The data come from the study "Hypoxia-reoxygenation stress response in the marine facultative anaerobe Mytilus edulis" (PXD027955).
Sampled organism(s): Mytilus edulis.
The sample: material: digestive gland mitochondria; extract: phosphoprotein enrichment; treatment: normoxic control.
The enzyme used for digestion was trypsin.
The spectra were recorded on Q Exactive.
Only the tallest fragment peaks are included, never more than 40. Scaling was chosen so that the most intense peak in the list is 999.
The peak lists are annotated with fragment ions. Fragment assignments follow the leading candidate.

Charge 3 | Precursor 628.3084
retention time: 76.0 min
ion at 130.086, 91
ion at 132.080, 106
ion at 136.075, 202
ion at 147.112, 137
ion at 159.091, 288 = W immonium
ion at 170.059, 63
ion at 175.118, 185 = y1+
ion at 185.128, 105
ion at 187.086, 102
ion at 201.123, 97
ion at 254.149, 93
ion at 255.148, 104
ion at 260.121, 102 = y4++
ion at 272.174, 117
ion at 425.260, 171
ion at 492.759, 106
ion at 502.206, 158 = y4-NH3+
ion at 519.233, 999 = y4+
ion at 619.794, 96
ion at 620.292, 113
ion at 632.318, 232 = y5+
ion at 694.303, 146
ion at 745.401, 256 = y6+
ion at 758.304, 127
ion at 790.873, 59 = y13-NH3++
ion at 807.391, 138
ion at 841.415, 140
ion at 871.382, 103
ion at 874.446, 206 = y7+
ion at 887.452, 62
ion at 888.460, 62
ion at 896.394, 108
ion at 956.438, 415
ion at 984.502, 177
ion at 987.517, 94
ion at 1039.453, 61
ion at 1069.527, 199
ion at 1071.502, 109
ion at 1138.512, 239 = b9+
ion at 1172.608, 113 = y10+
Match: VWQC(cam)HGQLEIIPC(cam)SR
Probability: 98%
PTMs: carbamidomethylation on C4 and carbamidomethylation on C13
Elemental formula: C81H127N25O23S2
Calculated monoisotopic mass: 1881.8978 Da
Error: +3.0 ppm
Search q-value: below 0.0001
Protein match: Polypeptide N-acetylgalactosaminyltransferase (MEDL_2919, A0A8S3PXW3)
Location: 361-375